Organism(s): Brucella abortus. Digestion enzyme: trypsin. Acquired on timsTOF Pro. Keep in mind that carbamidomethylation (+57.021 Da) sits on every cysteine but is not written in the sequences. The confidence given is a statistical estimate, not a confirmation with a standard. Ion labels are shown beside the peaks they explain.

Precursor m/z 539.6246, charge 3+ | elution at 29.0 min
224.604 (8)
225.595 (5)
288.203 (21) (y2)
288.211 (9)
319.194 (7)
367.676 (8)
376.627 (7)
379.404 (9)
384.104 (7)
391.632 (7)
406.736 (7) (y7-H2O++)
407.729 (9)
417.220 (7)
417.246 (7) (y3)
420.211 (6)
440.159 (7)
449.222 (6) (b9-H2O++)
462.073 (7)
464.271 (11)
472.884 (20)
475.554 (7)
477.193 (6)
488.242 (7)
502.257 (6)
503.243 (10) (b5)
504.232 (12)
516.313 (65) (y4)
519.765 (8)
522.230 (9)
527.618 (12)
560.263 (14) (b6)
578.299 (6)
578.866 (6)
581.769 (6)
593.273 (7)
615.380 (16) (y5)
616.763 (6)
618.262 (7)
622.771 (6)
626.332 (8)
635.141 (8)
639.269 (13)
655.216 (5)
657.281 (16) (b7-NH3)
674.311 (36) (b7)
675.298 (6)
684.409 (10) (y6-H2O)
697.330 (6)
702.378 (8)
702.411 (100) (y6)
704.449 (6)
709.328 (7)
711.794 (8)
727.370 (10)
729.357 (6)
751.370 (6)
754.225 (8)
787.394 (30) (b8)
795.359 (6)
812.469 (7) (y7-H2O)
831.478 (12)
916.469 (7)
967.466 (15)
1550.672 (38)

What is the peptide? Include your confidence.
KGETSGNLQSVVELR
Match confidence: 0.99